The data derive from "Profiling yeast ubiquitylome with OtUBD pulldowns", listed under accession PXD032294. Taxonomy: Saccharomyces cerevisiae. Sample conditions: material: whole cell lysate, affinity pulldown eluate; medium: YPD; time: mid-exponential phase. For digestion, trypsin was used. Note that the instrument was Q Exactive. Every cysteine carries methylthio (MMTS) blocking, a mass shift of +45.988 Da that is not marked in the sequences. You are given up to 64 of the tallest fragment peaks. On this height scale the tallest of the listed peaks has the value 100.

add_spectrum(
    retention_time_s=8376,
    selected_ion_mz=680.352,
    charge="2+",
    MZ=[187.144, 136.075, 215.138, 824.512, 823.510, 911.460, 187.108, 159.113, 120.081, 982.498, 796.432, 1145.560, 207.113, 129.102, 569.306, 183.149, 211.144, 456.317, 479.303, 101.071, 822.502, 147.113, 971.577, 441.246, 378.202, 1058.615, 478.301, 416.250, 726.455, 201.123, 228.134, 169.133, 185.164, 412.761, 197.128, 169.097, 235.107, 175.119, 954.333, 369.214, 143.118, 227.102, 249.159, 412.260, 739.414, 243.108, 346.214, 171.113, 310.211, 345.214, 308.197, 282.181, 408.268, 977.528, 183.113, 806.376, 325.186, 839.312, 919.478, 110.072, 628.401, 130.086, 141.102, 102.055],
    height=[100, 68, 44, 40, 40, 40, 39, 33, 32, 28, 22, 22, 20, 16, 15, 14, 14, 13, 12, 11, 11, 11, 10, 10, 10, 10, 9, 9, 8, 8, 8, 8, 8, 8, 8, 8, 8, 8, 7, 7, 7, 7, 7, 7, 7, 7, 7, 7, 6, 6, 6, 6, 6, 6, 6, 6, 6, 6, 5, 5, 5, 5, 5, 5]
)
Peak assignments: 120.08 imm(F); 129.10 y1-H2O; 130.09 y1-NH3; 136.08 imm(Y); 143.12 int GI-CO; 147.11 y1; 171.11 int GI; 187.14 a2; 197.13 b2-H2O; 207.11 int YA-CO; 215.14 b2; 228.13 int GGI; 235.11 int YA; 378.20 b3; 441.25 y3; 569.31 y5; 739.41 y7; 796.43 y8; 911.46 y9; 982.50 y10; 1145.56 y11
Plausible peptides:
- TLYAN[+0.9840]GGIGAFFK | high, 99%
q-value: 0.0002
Precursor neutral mass: 1358.689 Da
Order not fixed by the main ion series: T1-L2, G7-I8, G9-A10